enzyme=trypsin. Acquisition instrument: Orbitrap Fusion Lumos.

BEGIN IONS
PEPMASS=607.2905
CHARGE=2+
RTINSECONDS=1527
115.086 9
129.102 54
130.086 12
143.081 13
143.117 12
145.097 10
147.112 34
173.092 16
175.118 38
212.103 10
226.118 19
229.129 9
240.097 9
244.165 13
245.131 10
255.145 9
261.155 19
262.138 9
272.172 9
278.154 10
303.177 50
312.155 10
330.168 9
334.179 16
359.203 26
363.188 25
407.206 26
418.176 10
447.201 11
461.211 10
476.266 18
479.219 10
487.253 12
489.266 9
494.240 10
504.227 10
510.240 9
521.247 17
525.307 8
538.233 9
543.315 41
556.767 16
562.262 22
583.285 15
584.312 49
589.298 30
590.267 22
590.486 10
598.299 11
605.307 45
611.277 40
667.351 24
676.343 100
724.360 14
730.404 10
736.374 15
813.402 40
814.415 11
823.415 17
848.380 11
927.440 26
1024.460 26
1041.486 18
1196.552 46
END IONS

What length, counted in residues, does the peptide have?
11 residues.

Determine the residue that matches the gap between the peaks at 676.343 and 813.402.
It works out to 137.059, which fits histidine (H) (residue mass 137.059).

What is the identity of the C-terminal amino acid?
Arginine, written R.

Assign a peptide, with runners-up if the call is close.
TANNHAEMVAR, high, 99%

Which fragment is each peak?
175.118 y1 +R; 476.266 y4 +MVA; 605.307 y5 +E; 676.343 y6 +A; 813.402 y7 +H; 407.206 y7^2+; 927.440 y8 +N; 1041.486 y9 +N; 521.247 y9^2+; 556.767 y10^2+ +A; 173.092 b2 +TA; 538.233 b5 +NNH; 229.129 y2-17; 1024.460 y9-17; 145.097 a2; 510.240 a5

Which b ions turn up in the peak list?
b2 and b5.

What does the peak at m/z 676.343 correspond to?
Ion y6 is the peak at m/z 676.343: the last 6 residues (AEMVAR), charge 1+.

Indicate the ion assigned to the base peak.
Peak at m/z 676.343, assigned y6: the last 6 residues (AEMVAR), charge 1+.